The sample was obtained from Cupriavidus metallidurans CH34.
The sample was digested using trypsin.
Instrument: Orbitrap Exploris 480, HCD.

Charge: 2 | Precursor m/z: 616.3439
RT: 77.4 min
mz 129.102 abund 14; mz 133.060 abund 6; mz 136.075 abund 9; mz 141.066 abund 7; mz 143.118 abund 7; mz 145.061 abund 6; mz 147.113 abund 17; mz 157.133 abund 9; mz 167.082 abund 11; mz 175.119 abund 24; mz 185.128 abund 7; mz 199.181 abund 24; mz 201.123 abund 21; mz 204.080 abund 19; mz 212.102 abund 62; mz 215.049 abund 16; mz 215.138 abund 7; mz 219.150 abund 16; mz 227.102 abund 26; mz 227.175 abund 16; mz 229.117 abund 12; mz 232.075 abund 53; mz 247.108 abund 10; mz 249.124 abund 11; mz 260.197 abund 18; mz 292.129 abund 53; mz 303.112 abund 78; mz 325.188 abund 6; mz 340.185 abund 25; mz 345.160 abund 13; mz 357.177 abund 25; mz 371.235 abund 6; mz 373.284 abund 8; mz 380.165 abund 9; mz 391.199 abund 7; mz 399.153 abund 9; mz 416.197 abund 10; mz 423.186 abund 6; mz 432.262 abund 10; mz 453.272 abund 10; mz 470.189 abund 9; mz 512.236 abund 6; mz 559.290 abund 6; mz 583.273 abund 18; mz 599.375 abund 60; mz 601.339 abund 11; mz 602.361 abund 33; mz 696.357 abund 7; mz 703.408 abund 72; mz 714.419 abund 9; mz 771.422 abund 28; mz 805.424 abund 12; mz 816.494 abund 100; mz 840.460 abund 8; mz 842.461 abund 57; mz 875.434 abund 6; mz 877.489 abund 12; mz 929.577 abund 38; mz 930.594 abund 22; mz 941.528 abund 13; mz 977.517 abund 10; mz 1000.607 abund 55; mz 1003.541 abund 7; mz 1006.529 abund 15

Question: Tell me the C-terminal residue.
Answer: R, arginine.

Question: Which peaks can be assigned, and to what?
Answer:
  175.119 y1
  602.361 y6
  703.408 y7
  816.494 y8
  929.577 y9
  1000.607 y10
  232.075 b2
  303.112 b3
  416.197 b4
  204.080 a2
  345.160 int C[Carbamidomethyl]AI

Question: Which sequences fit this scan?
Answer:
1) AC[Carbamidomethyl]AILTGIGTVR	very high, 99%
Probable co-eluting peptide: SGFVAGDPEILK (2+, m/z 616.83): b2 145.061, y1 147.113, y2 260.197, b3 292.129, y3 373.284, b4 391.199, y5 599.375, y7 771.422, y8 842.461, y9 941.528